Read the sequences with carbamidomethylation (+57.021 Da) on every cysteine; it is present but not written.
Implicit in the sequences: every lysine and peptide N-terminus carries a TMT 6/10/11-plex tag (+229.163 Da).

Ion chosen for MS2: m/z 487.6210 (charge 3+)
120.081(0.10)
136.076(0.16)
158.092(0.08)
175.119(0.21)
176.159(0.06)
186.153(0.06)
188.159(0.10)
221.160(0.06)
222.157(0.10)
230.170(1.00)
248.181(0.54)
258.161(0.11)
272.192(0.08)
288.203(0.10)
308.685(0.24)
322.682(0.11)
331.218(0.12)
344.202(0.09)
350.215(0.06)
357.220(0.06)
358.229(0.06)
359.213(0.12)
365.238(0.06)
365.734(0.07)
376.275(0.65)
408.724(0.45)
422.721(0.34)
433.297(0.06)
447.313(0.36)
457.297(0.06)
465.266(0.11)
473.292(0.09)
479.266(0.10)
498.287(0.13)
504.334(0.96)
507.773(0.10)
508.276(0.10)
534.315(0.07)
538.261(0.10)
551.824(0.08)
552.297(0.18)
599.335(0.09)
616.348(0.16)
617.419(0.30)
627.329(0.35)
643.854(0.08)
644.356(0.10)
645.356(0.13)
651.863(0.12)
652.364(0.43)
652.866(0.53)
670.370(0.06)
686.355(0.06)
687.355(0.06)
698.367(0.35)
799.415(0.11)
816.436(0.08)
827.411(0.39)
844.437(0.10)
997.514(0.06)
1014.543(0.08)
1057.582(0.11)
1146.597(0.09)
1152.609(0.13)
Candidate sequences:
- EREAELGAK | firm
Mods: only the fixed ones | Theoretical neutral mass: 1459.8400 Da | Share of listed intensity explained: 53% | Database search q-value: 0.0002 | From protein: Polyadenylate-binding protein 4 (PABPC4, Q13310) | Measured neutral mass: 1459.841 Da
Fragment matches:
230.170 tag ion
504.334 y3
376.275 y1
827.411 b5-NH3
447.313 y2
698.367 b4-NH3
627.329 b3-NH3
422.721 b5++
617.419 y4
498.287 b2-NH3
359.213 b1
331.218 a1
322.682 b3++
258.161 b2++
465.266 y7-NH3++
844.437 b5
479.266 b6++
508.276 b7++ iso1
644.356 b3
507.773 b7++
551.824 y8++
1014.543 b7
816.436 a5
997.514 b7-NH3

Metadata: The biological material was derived from Homo sapiens. Protease for the digest: trypsin. The instrument in this experiment was Q Exactive; ions were fragmented by HCD.